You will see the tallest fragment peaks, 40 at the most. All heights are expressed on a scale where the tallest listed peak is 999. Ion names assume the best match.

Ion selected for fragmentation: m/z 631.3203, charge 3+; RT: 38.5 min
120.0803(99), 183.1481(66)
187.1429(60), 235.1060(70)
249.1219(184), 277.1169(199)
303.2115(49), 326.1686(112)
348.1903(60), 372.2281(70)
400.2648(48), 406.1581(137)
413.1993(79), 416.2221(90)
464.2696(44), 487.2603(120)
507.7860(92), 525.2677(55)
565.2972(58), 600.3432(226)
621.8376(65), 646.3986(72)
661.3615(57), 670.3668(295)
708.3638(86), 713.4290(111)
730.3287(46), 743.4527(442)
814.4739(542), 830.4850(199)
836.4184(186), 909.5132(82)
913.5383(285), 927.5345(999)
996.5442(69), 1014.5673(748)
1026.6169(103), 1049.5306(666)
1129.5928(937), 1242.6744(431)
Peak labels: y3+ +KPR (400.2648), y5+ +FV (646.3986), y6+ +P (743.4527), y6++ (372.2281), y7+ +S (830.4850), y8+ +P (927.5345), y8++ (464.2696), y9+ +S (1014.5673), y9++ (507.7860), y10+ +D (1129.5928), y10++ (565.2972), y11+ +L (1242.6744), y11++ (621.8376), y12++ +P (670.3668), b2+ +FE (277.1169), b3+ +E (406.1581), y8-H2O+ (909.5132), y9-H2O+ (996.5442), y12-H2O++ (661.3615), a2+ (249.1219), internal PLD (326.1686), internal PLDS (413.1993), F immonium (120.0803)
Assignment: FEEFPLDSPSPFVKPR - 99%
PTMs: none; Molecular formula: C90H130N20O25; Precursor error: -6.6 ppm; Intensity explained: 66%; Bond coverage: 11 of 15; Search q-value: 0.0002; Precursor neutral mass: 1890.939 Da; Stretches of unproven order: F1-E2, F12-V13, K14-R16

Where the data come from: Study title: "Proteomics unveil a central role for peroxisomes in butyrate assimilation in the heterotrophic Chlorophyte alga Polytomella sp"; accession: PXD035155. Organism(s): Polytomella sp. SAG 198.80. Conditions of this sample: strain: SAG 198.80; material: cells; medium: HAP medium with acetate (1 gC/L); time: exponential growth phase. The proteins were cleaved with trypsin. Instrument | Q Exactive HF.